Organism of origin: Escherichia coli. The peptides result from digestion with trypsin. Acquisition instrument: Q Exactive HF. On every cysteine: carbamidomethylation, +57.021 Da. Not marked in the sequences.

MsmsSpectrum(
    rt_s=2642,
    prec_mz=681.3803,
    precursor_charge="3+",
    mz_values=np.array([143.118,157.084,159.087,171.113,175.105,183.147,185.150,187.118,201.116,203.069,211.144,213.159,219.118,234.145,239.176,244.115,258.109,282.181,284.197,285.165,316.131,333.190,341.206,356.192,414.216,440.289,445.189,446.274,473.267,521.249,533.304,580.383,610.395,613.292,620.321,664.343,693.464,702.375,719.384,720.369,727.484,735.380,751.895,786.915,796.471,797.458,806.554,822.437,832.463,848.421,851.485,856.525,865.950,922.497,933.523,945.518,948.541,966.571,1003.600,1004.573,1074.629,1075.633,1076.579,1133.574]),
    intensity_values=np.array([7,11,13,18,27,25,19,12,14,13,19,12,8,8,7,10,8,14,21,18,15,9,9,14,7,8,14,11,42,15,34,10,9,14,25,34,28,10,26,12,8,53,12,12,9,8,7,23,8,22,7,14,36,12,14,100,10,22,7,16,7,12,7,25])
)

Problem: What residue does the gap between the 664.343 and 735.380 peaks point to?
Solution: Here the gap is 71.037, a match for alanine (A) with its residue mass of 71.037.

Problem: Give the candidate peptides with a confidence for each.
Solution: VAIVGLGWLGMPLAMSLSAR, probability 99%

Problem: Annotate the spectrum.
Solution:
y3: 333.190
y4: 446.274
y5: 533.304
y6: 664.343
y7: 735.380
y9: 945.518
y9(2+): 473.267
y10: 1076.579
y11: 1133.574
b2: 171.113
b3: 284.197
b5: 440.289
b7: 610.395
b8: 796.471
b10: 966.571
a2: 143.118
internal PLA: 282.181
internal GLGW: 414.216

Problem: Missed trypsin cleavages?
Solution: No missed cleavages.

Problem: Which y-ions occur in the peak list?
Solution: y3, y4, y5, y6, y7, y9, y10 and y11.

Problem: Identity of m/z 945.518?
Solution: m/z 945.518, ion y9, the last 9 residues (PLAMSLSAR), charge 1+.

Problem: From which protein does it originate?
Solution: Protein YeeZ (yeeZ, P0AD13), residues 4 to 23.